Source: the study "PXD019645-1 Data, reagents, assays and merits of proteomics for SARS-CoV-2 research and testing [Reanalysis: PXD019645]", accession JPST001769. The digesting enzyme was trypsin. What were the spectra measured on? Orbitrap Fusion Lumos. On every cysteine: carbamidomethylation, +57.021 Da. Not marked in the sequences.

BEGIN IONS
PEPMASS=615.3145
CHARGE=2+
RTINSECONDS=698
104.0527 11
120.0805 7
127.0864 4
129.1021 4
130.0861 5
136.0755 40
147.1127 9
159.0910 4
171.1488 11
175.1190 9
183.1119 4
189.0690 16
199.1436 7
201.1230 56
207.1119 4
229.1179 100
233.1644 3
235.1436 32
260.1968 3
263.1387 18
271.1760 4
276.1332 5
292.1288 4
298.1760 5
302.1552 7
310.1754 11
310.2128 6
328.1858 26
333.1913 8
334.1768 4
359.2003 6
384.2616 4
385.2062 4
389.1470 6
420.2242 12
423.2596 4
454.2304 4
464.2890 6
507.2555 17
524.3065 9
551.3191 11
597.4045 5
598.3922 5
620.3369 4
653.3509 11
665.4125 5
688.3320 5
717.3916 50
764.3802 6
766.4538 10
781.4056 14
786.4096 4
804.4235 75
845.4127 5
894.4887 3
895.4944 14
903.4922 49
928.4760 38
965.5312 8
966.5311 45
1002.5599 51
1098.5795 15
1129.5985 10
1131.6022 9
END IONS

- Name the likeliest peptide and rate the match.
  #1 MGIFQETLYK: high

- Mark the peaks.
  immonium M 104.0527 | immonium F 120.0805 | y1-H2O 129.1021 | y1-NH3 130.0861 | immonium Y 136.0755 | y1 147.1127 | b2 189.0690 | b3 302.1552 | y2 310.1754 | y3 423.2596 | y4 524.3065 | y5 653.3509 | y6-NH3 764.3802 | y6 781.4056 | y7 928.4760 | y9 1098.5795

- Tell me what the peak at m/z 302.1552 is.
  m/z 302.1552 is labelled b3, which refers to the first 3 residues (MGI), charge 1+.

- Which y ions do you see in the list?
  y1, y2, y3, y4, y5, y6, y7 and y9.

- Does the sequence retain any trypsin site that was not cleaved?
  Missed cleavages: none.

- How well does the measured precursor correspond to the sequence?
  Calculated m/z 615.3154 implies an error of -1.4 ppm.